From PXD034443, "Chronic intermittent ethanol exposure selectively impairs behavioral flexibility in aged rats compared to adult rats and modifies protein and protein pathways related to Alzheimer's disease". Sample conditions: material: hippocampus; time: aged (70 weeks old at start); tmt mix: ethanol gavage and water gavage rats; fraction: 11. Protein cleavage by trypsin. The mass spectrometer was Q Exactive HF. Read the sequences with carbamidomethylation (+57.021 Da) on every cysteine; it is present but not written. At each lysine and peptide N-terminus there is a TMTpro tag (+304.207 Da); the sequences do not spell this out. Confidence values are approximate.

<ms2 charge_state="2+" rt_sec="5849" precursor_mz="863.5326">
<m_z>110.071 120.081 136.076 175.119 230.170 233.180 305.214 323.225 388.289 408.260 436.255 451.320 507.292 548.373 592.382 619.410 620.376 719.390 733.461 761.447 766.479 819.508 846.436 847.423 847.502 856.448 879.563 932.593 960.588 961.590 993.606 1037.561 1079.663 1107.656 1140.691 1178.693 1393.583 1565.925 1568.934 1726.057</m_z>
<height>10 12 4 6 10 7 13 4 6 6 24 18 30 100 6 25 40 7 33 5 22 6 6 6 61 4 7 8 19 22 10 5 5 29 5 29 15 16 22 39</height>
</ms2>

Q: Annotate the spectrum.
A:
451.32  y1 +K
548.37  y2 +P
619.41  y3 +A
766.48  y4 +F
879.56  y5 +I
993.61  y6 +N
436.26  b1 +M
507.29  b2 +A
620.38  b3 +L
733.46  b4 +L
847.50  b5 +N
960.59  b6 +I
1107.66  b7 +F
1178.69  b8 +A
408.26  a1
592.38  a3
819.51  a5
932.59  a6
1079.66  a7
1726.06  prec
120.08  imm. F
305.21  intact tag
961.59  b6 isotope

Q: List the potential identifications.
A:
#1 MALLNIFAPK, 99%

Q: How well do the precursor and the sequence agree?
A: Error -0.1 ppm vs. calculated m/z 863.5327.

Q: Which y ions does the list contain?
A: y1, y2, y3, y4, y5 and y6.

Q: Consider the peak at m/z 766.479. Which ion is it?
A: It is y4 at m/z 766.479: the last 4 residues (FAPK), charge 1+.

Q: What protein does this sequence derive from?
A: HECT domain E3 ubiquitin protein ligase 4 (Hectd4, A0A8I5ZZM0), residues 2961 to 2970 (shared; other genes: 1).